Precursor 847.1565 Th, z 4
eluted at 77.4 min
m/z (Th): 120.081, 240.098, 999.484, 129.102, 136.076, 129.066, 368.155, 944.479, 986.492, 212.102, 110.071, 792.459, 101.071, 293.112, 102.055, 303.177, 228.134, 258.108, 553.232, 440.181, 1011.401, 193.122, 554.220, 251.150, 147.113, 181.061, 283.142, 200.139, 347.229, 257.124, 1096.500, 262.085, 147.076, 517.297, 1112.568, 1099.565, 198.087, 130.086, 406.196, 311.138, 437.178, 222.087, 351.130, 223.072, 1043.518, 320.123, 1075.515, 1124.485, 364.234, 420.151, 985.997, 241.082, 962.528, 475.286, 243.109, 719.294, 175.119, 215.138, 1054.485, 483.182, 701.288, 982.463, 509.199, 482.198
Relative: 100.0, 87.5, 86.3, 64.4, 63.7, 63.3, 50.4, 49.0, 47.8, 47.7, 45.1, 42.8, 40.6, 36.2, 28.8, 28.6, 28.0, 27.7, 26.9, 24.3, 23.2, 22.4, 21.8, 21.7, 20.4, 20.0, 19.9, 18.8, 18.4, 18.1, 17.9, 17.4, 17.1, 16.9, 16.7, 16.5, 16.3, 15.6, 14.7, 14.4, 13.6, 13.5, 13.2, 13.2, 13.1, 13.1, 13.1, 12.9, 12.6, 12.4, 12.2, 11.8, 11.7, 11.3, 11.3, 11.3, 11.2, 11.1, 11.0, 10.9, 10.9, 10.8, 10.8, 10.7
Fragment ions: y1+ +K = 147.113, y3+ +SL = 347.229, y4+ +Q = 475.286, y7+ +GFI = 792.459, y16++ = 944.479, b2+ +EQ = 258.108, b6+ = 719.294, b8+ +YE = 1011.401, b9+ +I = 1124.485, y1-H2O+ = 129.102, y1-NH3+ = 130.086, b2-H2O+ = 240.098, b2-NH3+ = 241.082, b3-H2O+ = 368.155, b4-H2O+ = 483.182, b5-H2O+ = 554.220, b6-H2O+ = 701.288, a1+ = 102.055, int N[+0.9840]GF = 320.123, int YEI = 406.196, int FYE = 440.181, immonium Q = 101.071, immonium F = 120.081, immonium Y = 136.076
Match: EQQN[+0.9840]AFYEILNM[+15.9949]PNLNEEQRN[+0.9840]GFIQSLK
Match probability: 40%
Lower-ranked matches: EQQNAFYEILN[+0.9840]M[+15.9949]PNLNEEQRN[+0.9840]GFIQSLK, 5%; EQQN[+0.9840]AFYEILNM[+15.9949]PN[+0.9840]LNEEQRNGFIQSLK, 5%; EQQN[+0.9840]AFYEILNM[+15.9949]PNLN[+0.9840]EEQRNGFIQSLK, 5%
The site of the modification is ambiguous.

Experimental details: Derived from Mus musculus. Sample conditions: strain: Fh1fl/fl cell line; material: cells; genotype: wild type (Fh1 floxed); time: 48 hours culture; extract: RIME immunoprecipitation, on-bead tryptic digest. The protein sample was treated with trypsin for digestion. Instrument: Q Exactive HF, HCD.